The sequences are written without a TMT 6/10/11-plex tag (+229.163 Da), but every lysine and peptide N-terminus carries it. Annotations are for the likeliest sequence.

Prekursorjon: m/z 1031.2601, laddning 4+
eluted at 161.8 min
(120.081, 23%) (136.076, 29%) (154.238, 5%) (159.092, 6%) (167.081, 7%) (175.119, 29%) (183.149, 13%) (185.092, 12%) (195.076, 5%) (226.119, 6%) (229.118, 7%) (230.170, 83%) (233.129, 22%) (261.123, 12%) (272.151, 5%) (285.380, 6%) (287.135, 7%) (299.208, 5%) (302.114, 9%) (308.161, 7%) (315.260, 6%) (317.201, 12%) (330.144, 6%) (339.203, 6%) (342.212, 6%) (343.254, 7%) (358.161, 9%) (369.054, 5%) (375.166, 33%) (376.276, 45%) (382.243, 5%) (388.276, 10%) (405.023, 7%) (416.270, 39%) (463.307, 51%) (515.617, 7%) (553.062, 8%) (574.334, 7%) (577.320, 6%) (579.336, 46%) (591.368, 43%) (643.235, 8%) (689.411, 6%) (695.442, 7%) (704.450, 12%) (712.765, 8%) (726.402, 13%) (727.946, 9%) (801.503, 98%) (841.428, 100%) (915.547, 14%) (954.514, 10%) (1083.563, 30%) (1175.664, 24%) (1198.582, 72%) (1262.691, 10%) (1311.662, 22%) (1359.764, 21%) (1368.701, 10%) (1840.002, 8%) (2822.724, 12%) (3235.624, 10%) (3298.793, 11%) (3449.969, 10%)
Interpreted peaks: y1 at 376.276 | y2 at 463.307 | y3 at 591.368 | y4 at 704.450 | y5 at 801.503 | y6 at 915.547 | y8 at 1175.664 | y9 at 1262.691 | b1 at 317.201 | b2 at 416.270 | b3 at 579.336 | b4 at 726.402 | b5 at 841.428 | b6 at 954.514 | b7 at 1083.563 | b8 at 1198.582 | b9 at 1311.662 | b10 at 1368.701 | y3-NH3 at 574.334 | a2 at 388.276 | internal PS-H2O at 167.081 | internal PS at 185.092 | internal DL at 229.118 | internal PY-CO at 233.129 | internal PY at 261.123 | internal TGQ at 287.135 | internal WD at 302.114 | internal PLQ at 339.203 | internal DLE at 358.161 | internal PYN at 375.166 | imm F at 120.081 | imm Y at 136.076 | imm W at 159.092 | cleaved tag at 230.170
Possible peptides:
* SVYFDLEDLGNTTGQWDVYGSDAPSPYNPLQSK - 0.99
Modified residues: only the fixed ones | Elemental formula: C180[13C]8H275N41[15N]2O61 | Error: +4.0 ppm | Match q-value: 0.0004 | Measured neutral mass: 4121.011 Da | Order not shown by the fragments: N11-P24, P26-Y27

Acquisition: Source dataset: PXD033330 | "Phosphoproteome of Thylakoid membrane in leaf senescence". The biological source of the sample is Arabidopsis thaliana. The study asks how the thylakoid kinase STN7 affects leaf senescence in Arabidopsis. Thylakoid membrane proteomes and phosphoproteomes from wild type and stn7 mutant leaves across senescence were compared using 6-plex TMT labelling, with all conditions mixed in each run. Sample details: material: leaf thylakoid membrane; extract: phosphopeptides (Fe3+-NTA IMAC enrichment); fraction: 03. The enzyme used for digestion was trypsin. Spectrometer: Q Exactive.